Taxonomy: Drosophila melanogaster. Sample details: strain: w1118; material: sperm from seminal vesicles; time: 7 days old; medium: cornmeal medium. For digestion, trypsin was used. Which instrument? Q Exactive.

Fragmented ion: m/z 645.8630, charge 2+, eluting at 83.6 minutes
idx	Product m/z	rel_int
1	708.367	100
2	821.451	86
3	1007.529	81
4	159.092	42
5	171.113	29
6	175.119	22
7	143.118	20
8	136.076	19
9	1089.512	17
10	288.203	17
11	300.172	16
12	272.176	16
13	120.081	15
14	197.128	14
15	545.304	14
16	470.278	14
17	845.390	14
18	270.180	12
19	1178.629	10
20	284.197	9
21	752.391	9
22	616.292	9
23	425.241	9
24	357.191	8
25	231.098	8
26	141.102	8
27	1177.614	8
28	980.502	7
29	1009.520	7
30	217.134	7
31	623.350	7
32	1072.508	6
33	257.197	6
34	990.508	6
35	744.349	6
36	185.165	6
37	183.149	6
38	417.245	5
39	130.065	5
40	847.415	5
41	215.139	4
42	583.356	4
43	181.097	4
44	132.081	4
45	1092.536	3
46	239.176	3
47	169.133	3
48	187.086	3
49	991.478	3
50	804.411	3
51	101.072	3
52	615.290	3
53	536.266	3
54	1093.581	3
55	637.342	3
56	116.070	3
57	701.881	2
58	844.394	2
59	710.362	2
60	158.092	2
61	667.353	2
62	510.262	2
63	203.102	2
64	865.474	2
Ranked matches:
* LGIWLYQELR (prob. 50%)
* LGIWIYQELR (prob. 50%)
The sequence fits with Ile and with Leu.
Neutral mass: 1289.711 Da
Peak labels, assuming the first: 101.072 Imm-Q, 136.076 Imm-Y, 143.118 a2, 158.092 y1-NH3, 159.092 Imm-W, 171.113 b2, 175.119 y1, 272.176 IW-CO internal, 284.197 b3, 288.203 y2, 300.172 IW internal, 357.191 GIW internal, 417.245 y3, 470.278 b4, 545.304 y4, 583.356 b5, 708.367 y5, 821.451 y6, 990.508 y7-NH3, 1007.529 y7